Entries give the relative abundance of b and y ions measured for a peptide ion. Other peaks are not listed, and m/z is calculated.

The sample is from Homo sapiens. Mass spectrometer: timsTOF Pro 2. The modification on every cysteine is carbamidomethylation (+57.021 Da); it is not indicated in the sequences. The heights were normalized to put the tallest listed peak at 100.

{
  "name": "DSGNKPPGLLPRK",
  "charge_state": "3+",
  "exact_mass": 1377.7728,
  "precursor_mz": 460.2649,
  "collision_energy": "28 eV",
  "ions": [[257.179, 75.4, "y4++"], [348.669, 37.4, "b7++"], [390.758, 100.0, "y7++"], [400.267, 69.8, "y3+"], [439.285, 73.2, "y8++"], [502.226, 40.2, "b5+"], [503.332, 35.2, "y9++"], [513.351, 58.6, "y4+"], [560.353, 59.8, "y10++"], [588.864, 60.4, "y11++"], [599.278, 38.0, "b6+"], [616.841, 56.4, "b12++"], [626.435, 62.0, "y5+"], [632.380, 12.9, "y12++"], [683.456, 50.8, "y6+"], [753.353, 31.8, "b8+"], [780.509, 90.5, "y7+"], [866.437, 31.3, "b9+"], [877.562, 54.2, "y8+"]]
}

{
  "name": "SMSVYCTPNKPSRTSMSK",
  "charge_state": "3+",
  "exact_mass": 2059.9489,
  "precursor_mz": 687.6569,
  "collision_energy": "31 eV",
  "ions": [[219.080, 38.6, "b2+"], [306.112, 41.5, "b3+"], [365.185, 16.8, "y3+"], [405.180, 24.9, "b4+"], [511.277, 24.1, "y9++"], [553.265, 42.2, "y5+"], [616.824, 26.4, "y11++"], [667.348, 24.1, "y12++"], [747.364, 56.5, "y13++"], [805.377, 17.1, "b14++"], [828.895, 57.8, "y14++"], [878.429, 18.7, "y15++"], [893.451, 19.7, "y8+"], [914.413, 22.5, "b16++"], [921.945, 100.0, "y16++"]]
}

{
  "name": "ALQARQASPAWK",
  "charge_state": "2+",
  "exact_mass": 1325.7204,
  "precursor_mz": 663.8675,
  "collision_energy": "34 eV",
  "ions": [[313.187, 61.6, "b3+"], [333.192, 75.9, "y2+"], [501.282, 83.1, "y4+"], [588.314, 53.6, "y5+"], [659.351, 71.4, "y6+"], [826.453, 89.3, "b8+"], [923.506, 89.3, "b9+"], [994.543, 100.0, "b10+"], [1142.607, 29.5, "y10+"], [1180.622, 100.0, "b11+"]]
}

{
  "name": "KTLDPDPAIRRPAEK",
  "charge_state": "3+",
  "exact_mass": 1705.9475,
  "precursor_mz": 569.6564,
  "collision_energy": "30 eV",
  "ions": [[343.234, 2.3, "b3+"], [435.269, 5.9, "y7++"], [458.261, 14.1, "b4+"], [519.314, 100.0, "y9++"], [600.346, 6.6, "y5+"], [625.354, 21.7, "y11++"], [670.341, 16.9, "b6+"], [682.868, 8.0, "y12++"], [739.410, 13.1, "y13++"], [767.393, 7.5, "b7+"], [780.928, 3.4, "b14++"], [789.934, 23.9, "y14++"]]
}

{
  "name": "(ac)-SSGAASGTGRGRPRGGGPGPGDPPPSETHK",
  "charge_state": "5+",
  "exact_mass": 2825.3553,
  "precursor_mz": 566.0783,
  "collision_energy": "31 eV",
  "ions": [[345.140, 100.0, "b4+"], [398.203, 99.3, "y7++"], [601.294, 54.3, "y5+"], [698.347, 52.1, "y6+"], [699.353, 40.0, "b15++"], [795.400, 75.7, "y7+"], [833.412, 90.7, "b19++"], [967.962, 48.6, "b22++"]]
}

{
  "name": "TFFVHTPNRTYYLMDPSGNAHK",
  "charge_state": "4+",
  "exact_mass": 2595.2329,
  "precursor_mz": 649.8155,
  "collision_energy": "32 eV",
  "ions": [[355.209, 33.2, "y3+"], [355.683, 100.0, "y7++"], [396.192, 44.2, "b3+"], [469.252, 27.6, "y4+"], [495.260, 54.2, "b4+"], [526.273, 50.2, "y5+"], [550.785, 64.8, "b9++"], [601.309, 68.8, "b10++"], [613.305, 70.4, "y6+"], [632.319, 70.4, "b5+"], [682.841, 60.3, "b11++"], [698.322, 19.1, "y12++"], [710.358, 37.2, "y7+"], [733.367, 42.7, "b6+"], [764.373, 51.3, "b12++"], [820.915, 45.2, "b13++"], [825.385, 55.3, "y8+"], [883.918, 35.2, "y15++"], [932.444, 72.4, "y16++"], [943.948, 71.3, "b15++"], [944.462, 84.9, "b8+"]]
}

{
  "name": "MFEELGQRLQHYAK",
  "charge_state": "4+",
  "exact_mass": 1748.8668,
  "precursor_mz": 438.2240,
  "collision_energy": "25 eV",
  "ions": [[279.116, 37.5, "b2+"], [381.213, 40.4, "y3+"], [518.272, 8.7, "y4+"], [522.291, 46.2, "y8++"], [537.201, 40.8, "b4+"], [550.802, 73.3, "y9++"], [607.344, 100.0, "y10++"], [646.331, 39.7, "y5+"], [671.865, 35.4, "y11++"], [736.386, 35.7, "y12++"], [759.415, 30.3, "y6+"], [915.516, 3.3, "y7+"], [1043.574, 9.7, "y8+"], [1100.596, 27.4, "y9+"]]
}

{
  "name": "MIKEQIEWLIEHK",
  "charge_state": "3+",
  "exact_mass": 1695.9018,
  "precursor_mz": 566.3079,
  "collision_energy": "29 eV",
  "ions": [[284.172, 57.8, "y2+"], [372.210, 77.1, "b6++"], [413.214, 56.0, "y3+"], [413.235, 54.2, "y6++"], [436.731, 30.7, "b7++"], [477.756, 25.3, "y7++"], [526.298, 60.8, "y4+"], [529.771, 65.7, "b8++"], [598.327, 91.0, "y9++"], [630.328, 72.3, "b5+"], [639.382, 83.2, "y5+"], [662.848, 56.0, "y10++"], [707.376, 78.9, "b11++"], [726.896, 41.0, "y11++"], [743.412, 41.6, "b6+"], [783.438, 23.5, "y12++"], [825.462, 100.0, "y6+"], [872.455, 77.1, "b7+"], [954.504, 48.2, "y7+"], [1058.534, 13.9, "b8+"], [1067.588, 6.0, "y8+"], [1171.618, 66.8, "b9+"], [1284.702, 40.4, "b10+"], [1324.690, 38.5, "y10+"]]
}

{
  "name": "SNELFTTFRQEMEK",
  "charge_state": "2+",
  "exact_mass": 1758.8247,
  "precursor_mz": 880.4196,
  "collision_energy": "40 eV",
  "ions": [[331.125, 33.3, "b3+"], [407.196, 89.8, "y3+"], [444.209, 40.7, "b4+"], [536.238, 16.2, "y4+"], [591.277, 100.0, "b5+"], [940.441, 29.6, "b8+"], [967.467, 27.3, "y7+"], [1068.514, 37.5, "y8+"], [1169.562, 33.3, "y9+"], [1316.630, 31.9, "y10+"], [1429.714, 4.6, "y11+"], [1484.684, 28.2, "b12+"], [1613.726, 16.7, "b13+"]]
}

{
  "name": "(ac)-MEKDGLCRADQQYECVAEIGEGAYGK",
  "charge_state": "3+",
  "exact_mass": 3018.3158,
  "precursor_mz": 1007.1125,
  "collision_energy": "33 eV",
  "ions": [[367.198, 96.8, "y3+"], [495.256, 53.6, "y5+"], [681.320, 44.9, "y7+"], [773.348, 54.3, "y14++"], [923.447, 10.2, "y9+"], [1048.945, 55.1, "b17++"], [1072.489, 100.0, "y19++"], [1327.070, 39.4, "b23++"]]
}

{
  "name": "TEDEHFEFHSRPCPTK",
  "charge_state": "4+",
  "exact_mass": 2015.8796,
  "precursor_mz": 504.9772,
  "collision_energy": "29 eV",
  "ions": [[345.213, 27.1, "y3+"], [346.124, 71.2, "b3+"], [423.219, 80.8, "y7++"], [491.748, 100.0, "y8++"], [505.244, 57.6, "y4+"], [565.282, 64.4, "y9++"], [602.297, 32.8, "y5+"], [629.803, 61.0, "y10++"], [703.338, 89.8, "y11++"], [708.302, 74.0, "b11++"], [759.294, 36.7, "b6+"], [771.867, 82.5, "y12++"], [836.388, 42.9, "y13++"], [845.430, 50.8, "y7+"], [885.370, 41.8, "b14++"], [888.337, 29.9, "b7+"], [958.423, 40.7, "y15++"], [982.489, 53.7, "y8+"], [1129.557, 58.7, "y9+"], [1405.668, 31.1, "y11+"]]
}

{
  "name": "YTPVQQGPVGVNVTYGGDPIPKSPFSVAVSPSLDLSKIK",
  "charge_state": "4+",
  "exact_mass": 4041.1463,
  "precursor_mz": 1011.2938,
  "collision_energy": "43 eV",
  "ions": [[388.292, 49.5, "y3+"], [461.239, 48.4, "b4+"], [475.324, 29.3, "y4+"], [500.806, 80.4, "y9++"], [544.322, 72.8, "y10++"], [588.408, 40.2, "y5+"], [589.298, 58.2, "b5+"], [593.856, 75.5, "y11++"], [629.374, 84.8, "y12++"], [703.435, 57.6, "y6+"], [717.357, 83.7, "b6+"], [774.378, 42.4, "b7+"], [816.519, 29.3, "y7+"], [871.431, 42.9, "b8+"], [970.499, 37.5, "b9+"], [1000.575, 63.0, "y19++"], [1000.604, 62.5, "y9+"], [1027.521, 42.4, "b10+"], [1057.117, 78.3, "y20++"], [1087.636, 37.0, "y10+"], [1105.643, 100.0, "y21++"], [1126.589, 53.3, "b11+"], [1134.587, 52.2, "b22++"], [1163.157, 43.5, "y22++"], [1178.103, 66.3, "b23++"], [1186.704, 18.5, "y11+"], [1191.668, 29.3, "y23++"], [1220.178, 66.3, "y24++"], [1240.632, 16.3, "b12+"], [1257.741, 42.9, "y12+"], [1300.163, 40.2, "b25++"], [1301.710, 43.5, "y25++"], [1339.700, 28.3, "b13+"], [1343.679, 57.1, "b26++"], [1352.234, 51.1, "y26++"], [1393.213, 52.2, "b27++"], [1440.748, 28.3, "b14+"], [1458.789, 48.9, "y28++"], [1478.266, 46.2, "b29++"], [1521.782, 26.1, "b30++"], [1660.833, 23.9, "b16+"]]
}